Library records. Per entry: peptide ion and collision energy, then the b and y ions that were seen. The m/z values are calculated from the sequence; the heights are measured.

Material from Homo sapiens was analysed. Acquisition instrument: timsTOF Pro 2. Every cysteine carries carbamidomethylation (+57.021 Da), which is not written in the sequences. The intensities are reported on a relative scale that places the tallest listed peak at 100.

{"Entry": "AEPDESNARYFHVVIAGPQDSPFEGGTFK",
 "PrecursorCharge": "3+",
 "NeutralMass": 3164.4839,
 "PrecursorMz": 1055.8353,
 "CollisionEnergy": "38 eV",
 "mz": [542.209, 758.844, 808.379, 882.436, 900.439, 928.950, 969.468, 1309.606, 1329.117, 1366.627, 1437.664, 1550.749],
 "intensity": [61, 54, 87, 62, 100, 79, 60, 42, 66, 54, 88, 27],
 "assignment": ["b5", "b13^2+", "b14^2+", "y8", "b16^2+", "b17^2+", "y9", "y12", "b24^2+", "y13", "y14", "y15"]}

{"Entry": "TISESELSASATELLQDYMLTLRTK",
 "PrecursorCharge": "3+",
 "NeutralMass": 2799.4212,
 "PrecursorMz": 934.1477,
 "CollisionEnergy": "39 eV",
 "mz": [431.214, 518.246, 647.288, 760.372, 847.404, 898.485, 918.441, 942.001, 977.519, 1021.035, 1076.511, 1077.577, 1142.099, 1185.615, 1293.652, 1306.601, 1381.751],
 "intensity": [25, 44, 49, 26, 51, 82, 55, 65, 55, 48, 100, 31, 63, 58, 57, 37, 57],
 "assignment": ["b4", "b5", "b6", "b7", "b8", "y15^2+", "b9", "y16^2+", "y17^2+", "y18^2+", "b11", "y19^2+", "y20^2+", "y21^2+", "y23^2+", "b13", "y11"]}

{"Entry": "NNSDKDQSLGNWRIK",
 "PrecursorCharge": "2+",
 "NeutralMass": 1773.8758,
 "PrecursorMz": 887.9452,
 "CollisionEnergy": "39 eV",
 "mz": [229.093, 674.274, 773.442, 889.365, 1101.616],
 "intensity": [100, 85, 56, 43, 47],
 "assignment": ["b2", "b6", "y6", "b8", "y9"]}

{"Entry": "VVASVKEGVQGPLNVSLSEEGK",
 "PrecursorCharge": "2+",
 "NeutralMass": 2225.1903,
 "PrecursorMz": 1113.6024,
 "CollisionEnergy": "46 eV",
 "mz": [333.177, 662.336, 749.368, 997.568, 1229.637],
 "intensity": [44, 80, 100, 76, 93],
 "assignment": ["y3", "y6", "y7", "b10", "y12"]}

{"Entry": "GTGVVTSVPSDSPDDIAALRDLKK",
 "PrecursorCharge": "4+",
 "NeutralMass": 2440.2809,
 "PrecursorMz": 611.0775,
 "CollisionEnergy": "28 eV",
 "mz": [315.166, 457.793, 515.282, 571.848, 602.314, 629.362, 659.420, 677.888, 701.383, 721.404, 772.504, 778.918, 822.434, 843.541, 870.960, 914.578, 920.494, 1014.534],
 "intensity": [35, 20, 21, 32, 16, 18, 16, 31, 10, 25, 25, 29, 12, 25, 100, 22, 19, 18],
 "assignment": ["b4", "y8^2+", "b6", "y10^2+", "b7", "y11^2+", "y5", "y12^2+", "b8", "y13^2+", "y6", "y14^2+", "y15^2+", "y7", "y16^2+", "y8", "y17^2+", "y19^2+"]}

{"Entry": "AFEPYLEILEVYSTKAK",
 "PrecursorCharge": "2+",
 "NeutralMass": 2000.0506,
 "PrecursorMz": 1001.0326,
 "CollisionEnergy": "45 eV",
 "mz": [447.293, 697.388, 721.356, 850.398, 925.499, 963.482, 1038.583, 1151.667, 1653.910],
 "intensity": [86, 81, 63, 62, 40, 100, 65, 66, 48],
 "assignment": ["y4", "y6", "b6", "b7", "y8", "b8", "y9", "y10", "y14"]}

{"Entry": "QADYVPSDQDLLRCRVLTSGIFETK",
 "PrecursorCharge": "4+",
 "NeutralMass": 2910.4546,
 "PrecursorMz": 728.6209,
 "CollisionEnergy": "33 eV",
 "mz": [248.160, 478.193, 524.271, 577.262, 637.356, 705.874, 781.409, 882.457, 897.009, 1168.107],
 "intensity": [73, 76, 62, 97, 100, 16, 65, 44, 24, 61],
 "assignment": ["y2", "b4", "y4", "b5", "y5", "y12^2+", "y7", "y8", "y15^2+", "y20^2+"]}

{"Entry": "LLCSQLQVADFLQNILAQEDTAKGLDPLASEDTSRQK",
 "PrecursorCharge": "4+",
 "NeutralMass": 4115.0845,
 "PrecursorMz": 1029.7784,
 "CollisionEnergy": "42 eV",
 "mz": [387.206, 602.297, 616.318, 715.381, 730.373, 843.439, 942.508, 950.454, 966.487, 1013.545, 1021.491, 1031.008, 1095.038, 1128.572, 1130.556, 1134.575, 1187.098, 1231.628, 1275.640, 1300.662, 1346.655],
 "intensity": [85, 72, 92, 98, 46, 26, 41, 41, 78, 58, 75, 85, 73, 50, 41, 81, 56, 24, 41, 100, 15],
 "assignment": ["b3", "b5", "y11^2+", "b6", "y13^2+", "b7", "b8", "y8", "y18^2+", "b9", "y9", "y19^2+", "y20^2+", "b10", "y21^2+", "y10", "y22^2+", "y11", "b11", "y24^2+", "y12"]}

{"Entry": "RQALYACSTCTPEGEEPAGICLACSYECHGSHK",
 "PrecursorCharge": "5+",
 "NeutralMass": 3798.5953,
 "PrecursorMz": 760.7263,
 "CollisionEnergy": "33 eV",
 "mz": [469.288, 475.729, 552.730, 632.352, 656.792, 668.264, 703.389, 724.806, 725.315, 804.821, 861.363, 863.419, 889.874, 925.393, 950.451, 973.919, 975.920, 1051.499, 1102.962, 1131.472, 1176.506, 1195.994, 1244.520, 1264.483, 1312.577, 1335.521, 1538.673],
 "intensity": [81, 52, 72, 45, 57, 38, 100, 44, 35, 52, 40, 44, 37, 32, 4, 68, 41, 22, 47, 22, 32, 14, 33, 20, 14, 18, 13],
 "assignment": ["b4", "b8^2+", "y9^2+", "b5", "b11^2+", "y11^2+", "b6", "y12^2+", "y6", "y13^2+", "y14^2+", "b7", "y15^2+", "y16^2+", "b8", "y17^2+", "b17^2+", "b9", "y19^2+", "y20^2+", "b21^2+", "y21^2+", "y22^2+", "y10", "b11", "y11", "b13"]}

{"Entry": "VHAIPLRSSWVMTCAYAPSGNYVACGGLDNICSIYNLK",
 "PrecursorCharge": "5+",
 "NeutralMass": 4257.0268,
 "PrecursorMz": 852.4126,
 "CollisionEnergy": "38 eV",
 "mz": [421.256, 574.322, 623.856, 650.387, 689.377, 737.419, 739.900, 897.450, 936.966, 972.485, 1010.534, 1064.527, 1147.637, 1158.043, 1193.562, 1239.604, 1246.705, 1275.094, 1466.731],
 "intensity": [64, 54, 41, 32, 71, 27, 45, 100, 68, 73, 15, 53, 6, 77, 55, 41, 6, 59, 25],
 "assignment": ["b4", "b10^2+", "b11^2+", "y5", "b12^2+", "y6", "b13^2+", "y7", "b16^2+", "b17^2+", "y8", "b19^2+", "b10", "y21^2+", "y22^2+", "y10", "b11", "y23^2+", "y13"]}

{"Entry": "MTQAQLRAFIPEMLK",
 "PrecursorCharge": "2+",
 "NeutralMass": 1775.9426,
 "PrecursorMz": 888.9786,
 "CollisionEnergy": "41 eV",
 "mz": [260.197, 391.237, 617.333, 730.417, 829.435, 948.522, 1047.540, 1160.625, 1217.708, 1345.766, 1386.720],
 "intensity": [43, 34, 100, 18, 44, 63, 24, 48, 23, 10, 28],
 "assignment": ["y2", "y3", "y5", "y6", "b7", "y8", "b9", "b10", "y10", "y11", "b12"]}